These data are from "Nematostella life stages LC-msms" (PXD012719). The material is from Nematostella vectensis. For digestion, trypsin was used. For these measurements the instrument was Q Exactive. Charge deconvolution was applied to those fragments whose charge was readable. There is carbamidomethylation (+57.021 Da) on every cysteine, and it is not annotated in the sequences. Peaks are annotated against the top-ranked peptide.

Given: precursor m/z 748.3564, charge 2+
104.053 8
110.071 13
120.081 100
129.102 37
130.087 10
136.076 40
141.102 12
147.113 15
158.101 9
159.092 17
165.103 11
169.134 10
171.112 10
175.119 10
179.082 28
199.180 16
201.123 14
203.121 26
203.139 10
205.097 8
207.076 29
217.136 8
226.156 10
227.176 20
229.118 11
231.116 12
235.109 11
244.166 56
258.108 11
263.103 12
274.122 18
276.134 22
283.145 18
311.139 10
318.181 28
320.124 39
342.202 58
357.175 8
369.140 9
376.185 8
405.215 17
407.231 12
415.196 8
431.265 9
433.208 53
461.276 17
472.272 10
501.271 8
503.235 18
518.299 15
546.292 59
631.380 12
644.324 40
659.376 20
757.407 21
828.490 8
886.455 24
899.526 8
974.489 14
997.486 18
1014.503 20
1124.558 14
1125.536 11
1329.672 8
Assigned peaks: {"y1": 147.113, "y2": 244.166, "y4": 472.272, "y6": 644.324, "y7": 757.407, "y8": 886.455, "y9": 1014.503, "b1": 207.076, "y1-H2O": 129.102, "y1-NH3": 130.087, "y2-H2O": 226.156, "y9-NH3": 997.486, "y10-H2O": 1124.558, "y10-NH3": 1125.536, "a1": 179.082, "imm. F": 120.081, "imm. Y": 136.076}
Sequence: [+43.0058]-YFQQEIGDDLPK, probable
Modifications: carbamylation on the N-terminus
Calculated mass: 1494.6991 Da
Intensity explained: 39%
Backbone bonds with an ion: 8 of 11
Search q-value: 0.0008
Source protein: phosphoenolpyruvate carboxykinase (GTP) (NEMVEDRAFT_v1g166171, A7S417)
Location: 599-610